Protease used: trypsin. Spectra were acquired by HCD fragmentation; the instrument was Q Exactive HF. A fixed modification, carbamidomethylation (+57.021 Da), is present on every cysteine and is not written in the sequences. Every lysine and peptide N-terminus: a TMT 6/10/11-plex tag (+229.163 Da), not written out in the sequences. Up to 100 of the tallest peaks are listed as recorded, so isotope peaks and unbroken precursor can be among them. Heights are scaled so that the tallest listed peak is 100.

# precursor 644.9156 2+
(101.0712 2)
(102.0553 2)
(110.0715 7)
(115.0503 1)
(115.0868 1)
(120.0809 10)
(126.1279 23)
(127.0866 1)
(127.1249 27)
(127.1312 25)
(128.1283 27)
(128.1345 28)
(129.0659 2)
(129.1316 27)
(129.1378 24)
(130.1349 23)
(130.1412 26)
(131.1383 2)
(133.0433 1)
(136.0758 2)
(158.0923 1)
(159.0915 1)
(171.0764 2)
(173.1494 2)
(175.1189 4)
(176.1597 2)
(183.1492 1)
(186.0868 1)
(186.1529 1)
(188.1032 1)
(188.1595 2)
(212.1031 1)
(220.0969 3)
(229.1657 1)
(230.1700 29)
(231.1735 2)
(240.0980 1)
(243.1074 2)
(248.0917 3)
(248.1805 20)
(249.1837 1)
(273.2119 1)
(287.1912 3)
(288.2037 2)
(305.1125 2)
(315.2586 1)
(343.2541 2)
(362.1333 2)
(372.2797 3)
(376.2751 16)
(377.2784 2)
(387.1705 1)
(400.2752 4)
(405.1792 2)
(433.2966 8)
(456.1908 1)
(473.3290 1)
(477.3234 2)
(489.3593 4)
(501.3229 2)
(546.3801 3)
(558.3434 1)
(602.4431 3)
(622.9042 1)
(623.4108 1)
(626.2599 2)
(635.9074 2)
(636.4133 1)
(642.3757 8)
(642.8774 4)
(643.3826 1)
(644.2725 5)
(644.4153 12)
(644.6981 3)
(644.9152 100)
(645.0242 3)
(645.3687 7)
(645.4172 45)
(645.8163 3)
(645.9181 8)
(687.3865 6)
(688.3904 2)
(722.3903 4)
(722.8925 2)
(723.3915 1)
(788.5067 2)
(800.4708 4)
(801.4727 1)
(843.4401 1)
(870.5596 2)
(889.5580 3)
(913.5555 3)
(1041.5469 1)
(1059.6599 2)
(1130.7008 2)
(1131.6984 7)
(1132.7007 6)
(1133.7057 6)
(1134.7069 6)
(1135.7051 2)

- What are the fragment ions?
  102.0553,E immonium
126.1279,tag reporter
127.1249,tag reporter
127.1312,tag reporter
128.1283,tag reporter
128.1345,tag reporter
129.1316,tag reporter
129.1378,tag reporter
130.1349,tag reporter
130.1412,tag reporter
131.1383,tag reporter
230.1700,whole tag
231.1735,whole tag 13C
287.1912,b1
372.2797,a2
376.2751,y1
377.2784,y1 13C
400.2752,b2
473.3290,a3
489.3593,y2
501.3229,b3
558.3434,b4
602.4431,y3
635.9074,prec-18^2
636.4133,prec-18^2 13C
644.9152,prec^2
645.4172,prec^2 13C
645.9181,prec^2 13C2
687.3865,b5
688.3904,b5 13C
788.5067,y5
800.4708,b6
801.4727,b6 13C
889.5580,y6
913.5555,b7

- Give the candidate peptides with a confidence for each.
  GLTGEIIK
Probability: 99%